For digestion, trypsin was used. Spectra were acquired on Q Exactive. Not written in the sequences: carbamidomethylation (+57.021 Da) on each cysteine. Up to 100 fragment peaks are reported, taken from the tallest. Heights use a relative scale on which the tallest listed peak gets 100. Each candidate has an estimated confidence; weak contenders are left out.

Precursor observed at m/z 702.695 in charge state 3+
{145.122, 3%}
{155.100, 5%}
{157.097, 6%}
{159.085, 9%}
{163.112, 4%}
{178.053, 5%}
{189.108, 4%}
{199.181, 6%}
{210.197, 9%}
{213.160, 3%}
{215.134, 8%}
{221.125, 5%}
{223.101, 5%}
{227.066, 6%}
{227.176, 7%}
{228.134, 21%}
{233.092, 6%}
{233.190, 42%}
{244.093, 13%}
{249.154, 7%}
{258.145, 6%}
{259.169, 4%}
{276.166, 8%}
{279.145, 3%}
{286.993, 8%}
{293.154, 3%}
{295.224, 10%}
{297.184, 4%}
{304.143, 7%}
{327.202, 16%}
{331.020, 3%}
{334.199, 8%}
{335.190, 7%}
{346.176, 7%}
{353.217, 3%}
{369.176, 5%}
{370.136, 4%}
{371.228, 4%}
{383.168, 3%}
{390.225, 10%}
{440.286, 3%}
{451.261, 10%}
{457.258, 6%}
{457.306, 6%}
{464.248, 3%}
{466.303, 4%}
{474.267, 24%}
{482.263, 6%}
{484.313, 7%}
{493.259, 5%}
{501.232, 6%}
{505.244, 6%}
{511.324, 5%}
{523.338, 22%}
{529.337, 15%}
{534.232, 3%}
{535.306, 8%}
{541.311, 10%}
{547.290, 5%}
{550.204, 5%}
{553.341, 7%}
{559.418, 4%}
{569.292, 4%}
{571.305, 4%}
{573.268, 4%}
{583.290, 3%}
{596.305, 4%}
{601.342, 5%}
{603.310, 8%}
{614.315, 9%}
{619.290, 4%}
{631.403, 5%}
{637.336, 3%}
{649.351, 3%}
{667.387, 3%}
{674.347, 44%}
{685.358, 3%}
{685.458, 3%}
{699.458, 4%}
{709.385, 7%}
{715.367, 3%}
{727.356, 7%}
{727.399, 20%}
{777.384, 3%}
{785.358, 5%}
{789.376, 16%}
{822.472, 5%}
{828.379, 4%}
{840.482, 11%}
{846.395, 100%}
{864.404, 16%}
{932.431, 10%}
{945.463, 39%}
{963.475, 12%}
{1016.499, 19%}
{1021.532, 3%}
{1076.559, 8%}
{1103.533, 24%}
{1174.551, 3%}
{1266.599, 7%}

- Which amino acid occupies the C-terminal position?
  It is arginine (R).

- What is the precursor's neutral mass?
  2105.063 Da; that is (m/z − 1.00728) times 3.

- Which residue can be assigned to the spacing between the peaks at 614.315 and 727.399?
  With a residue mass of 113.084, leucine or isoleucine (L/I) matches the gap of 113.084.

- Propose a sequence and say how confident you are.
  DQSGLLLLYSAVGDAEGLER (confidence 99%)

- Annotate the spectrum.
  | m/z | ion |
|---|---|
| 157.10 | int(VG) |
| 199.18 | int(LL-CO) |
| 227.07 | b2-NH3 |
| 227.18 | int(LL) |
| 228.13 | int(AVG) |
| 244.09 | b2 |
| 258.15 | int(SGL) |
| 293.15 | y5-H2O^2 |
| 370.14 | b4-H2O |
| 371.23 | int(SGLL) |
| 474.27 | y4 |
| 501.23 | b5 |
| 596.31 | b6-H2O |
| 603.31 | y5 |
| 614.32 | b6 |
| 674.35 | y6 |
| 709.39 | b7-H2O |
| 727.40 | b7 |
| 789.38 | y7 |
| 822.47 | b8-H2O |
| 828.38 | y8-H2O |
| 840.48 | b8 |
| 846.40 | y8 |
| 945.46 | y9 |
| 1016.50 | y10 |
| 1103.53 | y11 |
| 1266.60 | y12 |

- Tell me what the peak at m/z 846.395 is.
  m/z 846.395 is identified as y8, representing the last 8 residues (GDAEGLER), charge 1+.

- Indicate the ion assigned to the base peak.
  The m/z 846.395 peak is y8, meaning the last 8 residues (GDAEGLER), charge 1+.

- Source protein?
  Coatomer subunit beta' (LOC112289137, A9SAN0, Physcomitrium patens), residues 696 to 715.

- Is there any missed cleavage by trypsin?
  Missed cleavages: none.